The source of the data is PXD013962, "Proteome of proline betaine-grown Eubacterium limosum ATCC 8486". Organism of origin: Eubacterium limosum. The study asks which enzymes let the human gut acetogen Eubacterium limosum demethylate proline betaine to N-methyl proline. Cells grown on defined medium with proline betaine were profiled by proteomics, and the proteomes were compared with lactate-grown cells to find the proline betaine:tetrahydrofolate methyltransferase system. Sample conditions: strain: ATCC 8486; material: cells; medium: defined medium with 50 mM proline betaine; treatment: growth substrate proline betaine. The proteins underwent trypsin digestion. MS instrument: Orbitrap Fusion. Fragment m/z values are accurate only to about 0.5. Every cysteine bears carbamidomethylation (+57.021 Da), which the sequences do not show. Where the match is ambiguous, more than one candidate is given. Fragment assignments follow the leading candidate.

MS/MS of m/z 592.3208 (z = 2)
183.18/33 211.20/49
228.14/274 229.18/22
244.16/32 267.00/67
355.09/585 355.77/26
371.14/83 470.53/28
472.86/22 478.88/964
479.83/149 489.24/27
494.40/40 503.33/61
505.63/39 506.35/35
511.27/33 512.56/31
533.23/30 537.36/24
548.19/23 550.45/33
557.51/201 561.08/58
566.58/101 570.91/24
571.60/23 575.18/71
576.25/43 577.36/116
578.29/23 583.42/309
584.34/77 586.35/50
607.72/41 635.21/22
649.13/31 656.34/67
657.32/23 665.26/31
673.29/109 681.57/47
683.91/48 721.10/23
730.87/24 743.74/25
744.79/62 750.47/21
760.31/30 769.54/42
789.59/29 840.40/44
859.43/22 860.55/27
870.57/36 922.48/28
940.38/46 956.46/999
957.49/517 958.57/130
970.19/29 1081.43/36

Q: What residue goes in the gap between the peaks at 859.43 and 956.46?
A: The step is 97.03; proline (P) has residue mass 97.05 and matches it.

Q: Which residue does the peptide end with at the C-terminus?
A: Lysine [K].

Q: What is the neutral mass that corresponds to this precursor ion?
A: Applying (m/z − 1.00728) × 2 yields 1182.627 Da.

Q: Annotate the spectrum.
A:
211.20,b2-NH3+
228.14,b2+
244.16,y2+
478.88,y10++
503.33,y5+
511.27,b5+
583.42,parent-H2O++
656.34,y7-NH3+
657.32,y7-NH3+ M+1
673.29,y7+
750.47,b8-H2O+
859.43,y9+
922.48,b10-H2O+
940.38,b10+
956.46,y10+
957.49,y10+ M+1

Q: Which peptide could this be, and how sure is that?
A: LNPDAGLSATPK
Reliability: firm
Close rivals: none in contention

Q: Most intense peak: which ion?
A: The ion observed at m/z 956.46 is y10+. It represents the last 10 residues (PDAGLSATPK), charge 1+.

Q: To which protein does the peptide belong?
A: Lipoprotein (B2M23_12520, A0AAC9QV52), residues 162 to 173 (shared; other genes: 1).

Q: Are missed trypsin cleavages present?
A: None.